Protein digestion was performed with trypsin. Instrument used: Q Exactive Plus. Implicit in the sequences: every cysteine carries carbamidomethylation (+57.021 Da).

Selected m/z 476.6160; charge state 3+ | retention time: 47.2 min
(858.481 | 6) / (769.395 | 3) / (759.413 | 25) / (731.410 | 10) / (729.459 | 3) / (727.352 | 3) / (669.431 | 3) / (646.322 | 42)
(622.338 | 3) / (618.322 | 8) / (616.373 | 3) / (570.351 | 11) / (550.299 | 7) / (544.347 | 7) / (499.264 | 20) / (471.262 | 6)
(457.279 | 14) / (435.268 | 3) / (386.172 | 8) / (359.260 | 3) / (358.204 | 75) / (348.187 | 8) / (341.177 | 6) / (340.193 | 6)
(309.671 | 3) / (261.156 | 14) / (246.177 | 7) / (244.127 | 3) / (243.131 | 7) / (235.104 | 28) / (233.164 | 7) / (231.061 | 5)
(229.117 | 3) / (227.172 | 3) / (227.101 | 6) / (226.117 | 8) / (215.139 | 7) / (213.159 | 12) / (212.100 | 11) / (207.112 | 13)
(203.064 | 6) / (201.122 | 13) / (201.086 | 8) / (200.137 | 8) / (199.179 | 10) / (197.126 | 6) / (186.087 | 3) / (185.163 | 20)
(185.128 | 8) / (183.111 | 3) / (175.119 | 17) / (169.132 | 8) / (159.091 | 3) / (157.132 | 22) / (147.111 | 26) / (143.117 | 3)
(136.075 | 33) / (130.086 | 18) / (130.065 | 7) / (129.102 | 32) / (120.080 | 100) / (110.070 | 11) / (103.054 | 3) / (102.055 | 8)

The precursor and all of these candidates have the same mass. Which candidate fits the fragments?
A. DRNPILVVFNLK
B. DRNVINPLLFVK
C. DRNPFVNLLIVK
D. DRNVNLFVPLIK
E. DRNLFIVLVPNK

Select E (DRNLFIVLVPNK). The b and y ions that match come to 3 for A, 5 for B, 4 for C, 3 for D and 11 for E.

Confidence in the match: 0.99
Fragment annotation: [(120.080, "F immonium"), (129.102, "y1-H2O"), (130.086, "y1-NH3"), (147.111, "y1"), (169.132, "internal-VP-CO"), (185.163, "internal-IV-CO"), (197.126, "internal-VP"), (213.159, "internal-IV"), (244.127, "y2-NH3"), (261.156, "y2"), (341.177, "y3-NH3"), (358.204, "y3"), (386.172, "b3"), (457.279, "y4"), (499.264, "b4"), (570.351, "y5"), (646.322, "b5"), (669.431, "y6"), (759.413, "b6"), (858.481, "b7")]